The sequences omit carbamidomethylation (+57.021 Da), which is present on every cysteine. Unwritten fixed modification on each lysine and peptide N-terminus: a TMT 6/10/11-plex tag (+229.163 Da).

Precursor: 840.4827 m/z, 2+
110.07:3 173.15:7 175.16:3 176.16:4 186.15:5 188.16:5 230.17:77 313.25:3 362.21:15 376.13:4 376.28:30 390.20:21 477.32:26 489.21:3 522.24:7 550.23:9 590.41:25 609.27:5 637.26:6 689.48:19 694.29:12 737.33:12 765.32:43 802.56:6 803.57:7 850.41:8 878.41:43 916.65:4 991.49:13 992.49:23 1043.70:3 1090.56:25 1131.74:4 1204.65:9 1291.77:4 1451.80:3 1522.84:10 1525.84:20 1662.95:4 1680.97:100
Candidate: CCSGAIIVLTK
Probability: 99%
Mods: only the fixed ones; Share of listed intensity explained: 65%; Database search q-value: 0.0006; Source protein: Pyruvate kinase PKM (PKM, P14618); Protein's organism: Homo sapiens; Measured neutral mass: 1678.951 Da; Residues the ladder does not order: none
Interpreted peaks: 230.17 is intact tag; 362.21 is a1; 376.13 is int CSGA; 376.28 is y1; 390.20 is b1; 477.32 is y2; 522.24 is a2; 550.23 is b2; 590.41 is y3; 609.27 is a3; 637.26 is b3; 689.48 is y4; 694.29 is b4; 737.33 is a5; 765.32 is b5; 802.56 is y5; 850.41 is a6; 878.41 is b6; 991.49 is b7; 1043.70 is y8; 1090.56 is b8

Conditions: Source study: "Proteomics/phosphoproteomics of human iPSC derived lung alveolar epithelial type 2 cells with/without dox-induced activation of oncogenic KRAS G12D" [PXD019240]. Sample organism: Homo sapiens. Sample details: strain: iPSC line with NKX2-1 GFP and SFTPC tdTomato reporters; material: iPSC-derived alveolar epithelial type 2 cells; genotype: doxycycline-inducible KRAS G12D in AAVS1; extract: whole proteome; tmt mix: doxycycline vs vehicle. The peptides result from digestion with trypsin. Instrument for these spectra: Q Exactive HF-X. The peak lists were processed by MaxQuant, which moves fragments of known charge to their 1+ m/z.